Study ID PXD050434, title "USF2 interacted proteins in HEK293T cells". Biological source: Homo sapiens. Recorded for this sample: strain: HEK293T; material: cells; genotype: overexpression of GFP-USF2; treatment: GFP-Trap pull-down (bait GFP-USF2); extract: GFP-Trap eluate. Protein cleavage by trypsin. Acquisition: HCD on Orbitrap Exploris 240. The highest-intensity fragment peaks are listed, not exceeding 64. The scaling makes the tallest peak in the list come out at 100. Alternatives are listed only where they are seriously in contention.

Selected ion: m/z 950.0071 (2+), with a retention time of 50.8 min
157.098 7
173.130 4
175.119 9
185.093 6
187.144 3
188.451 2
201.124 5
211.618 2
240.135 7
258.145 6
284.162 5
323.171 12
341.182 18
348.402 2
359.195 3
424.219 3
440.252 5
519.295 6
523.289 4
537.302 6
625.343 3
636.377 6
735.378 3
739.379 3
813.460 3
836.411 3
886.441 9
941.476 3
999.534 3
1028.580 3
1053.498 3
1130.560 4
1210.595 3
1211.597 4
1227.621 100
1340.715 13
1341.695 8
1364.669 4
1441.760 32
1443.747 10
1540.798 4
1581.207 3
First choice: GVTTVTLPMIFNSSYLR
Probability correct: 99%
Also possible: n/a
Theoretical neutral mass: 1897.9972 Da
Error: +1.3 ppm
Explained intensity: 71%
Bond coverage: 11 of 16
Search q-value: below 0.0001
Protein match: E3 ubiquitin-protein ligase MYCBP2 (MYCBP2, O75592)
Assignments:
157.098 7 b2+
173.130 4 internal VT-CO
175.119 9 y1+
185.093 6 n/a
187.144 3 n/a
188.451 2 n/a
201.124 5 internal VT
211.618 2 n/a
240.135 7 b3-H2O+
258.145 6 b3+
284.162 5 n/a
323.171 12 n/a
341.182 18 b4-H2O+
348.402 2 n/a
359.195 3 b4+
424.219 3 n/a
440.252 5 b5-H2O+
519.295 6 n/a
523.289 4 n/a
537.302 6 n/a
625.343 3 n/a
636.377 6 n/a
735.378 3 n/a
739.379 3 y6+
813.460 3 n/a
836.411 3 n/a
886.441 9 y7+
941.476 3 parent-NH3++
999.534 3 y8+
1028.580 3 n/a
1053.498 3 n/a
1130.560 4 y9+
1210.595 3 y10-NH3+
1211.597 4 y10-NH3+ 13C
1227.621 100 y10+
1340.715 13 y11+
1341.695 8 n/a
1364.669 4 n/a
1441.760 32 y12+
1443.747 10 n/a
1540.798 4 y13+
1581.207 3 n/a